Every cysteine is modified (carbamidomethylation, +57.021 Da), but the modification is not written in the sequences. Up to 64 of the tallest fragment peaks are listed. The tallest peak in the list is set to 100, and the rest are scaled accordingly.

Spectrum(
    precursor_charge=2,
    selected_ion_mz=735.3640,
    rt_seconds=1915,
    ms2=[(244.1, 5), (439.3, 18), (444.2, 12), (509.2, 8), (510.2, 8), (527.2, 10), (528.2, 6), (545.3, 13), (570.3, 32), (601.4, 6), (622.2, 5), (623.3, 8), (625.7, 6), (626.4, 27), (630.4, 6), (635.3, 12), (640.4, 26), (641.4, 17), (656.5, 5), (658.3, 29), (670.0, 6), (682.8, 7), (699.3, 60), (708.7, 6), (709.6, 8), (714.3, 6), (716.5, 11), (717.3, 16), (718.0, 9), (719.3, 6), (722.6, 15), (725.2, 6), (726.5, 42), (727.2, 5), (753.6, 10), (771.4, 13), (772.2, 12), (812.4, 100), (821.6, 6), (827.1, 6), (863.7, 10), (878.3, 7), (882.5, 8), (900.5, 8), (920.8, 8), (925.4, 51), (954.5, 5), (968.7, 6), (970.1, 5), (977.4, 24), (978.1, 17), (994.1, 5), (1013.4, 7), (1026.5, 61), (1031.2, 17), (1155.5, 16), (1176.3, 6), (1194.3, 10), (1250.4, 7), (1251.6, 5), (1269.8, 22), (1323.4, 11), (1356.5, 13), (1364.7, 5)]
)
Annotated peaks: y3 +YEK = 439.3 | y4 +M = 570.3 | y5 +E = 699.3 | y6 +I = 812.4 | y7 +I = 925.4 | y8 +T = 1026.5 | y9 +E = 1155.5 | y10 +N = 1269.8 | y10++ = 635.3 | y11 +S = 1356.5 | b4 = 444.2 | b5 +T = 545.3 | b6 +I = 658.3 | b7 +I = 771.4 | b8 +E = 900.5 | b9 +M = 1031.2 | b10 +Y = 1194.3 | b11 +E = 1323.4 | y10-H2O++ = 626.4 | b5-H2O = 527.2 | b6-H2O = 640.4 | b7-H2O = 753.6 | b8-H2O = 882.5 | b9-H2O = 1013.4 | a6 = 630.4 | precursor-H2O++ = 726.5
Suggested sequence: ISNETIIEMYEK - 0.99
Modifications: none | Monoisotopic mass: 1468.7119 Da | Intensity explained: 68% | Backbone bonds with an ion: 11 of 11 | Observed mass: 1468.713 Da

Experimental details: The study's record names Acetobacterium wieringae and Anaerotignum neopropionicum DSM 3847. Conditions of this sample: strain: Acetobacterium wieringae strain JM + Anaerotignum neopropionicum DSM 3847; material: cell pellet; treatment: carbon monoxide with 20 mM acetate; medium: basal medium with 1 mM formate, 0.1 g/L yeast extract, 20 mM acetate, CO/N2/CO2 (50:30:20) headspace; time: day 4; extract: SDS lysate, in-gel trypsin digest; fraction: gel slice 2. Proteins were proteolysed with trypsin. Fragmentation by CID; spectra measured on LTQ Orbitrap. The fragment scans are low resolution (about ±0.5 m/z).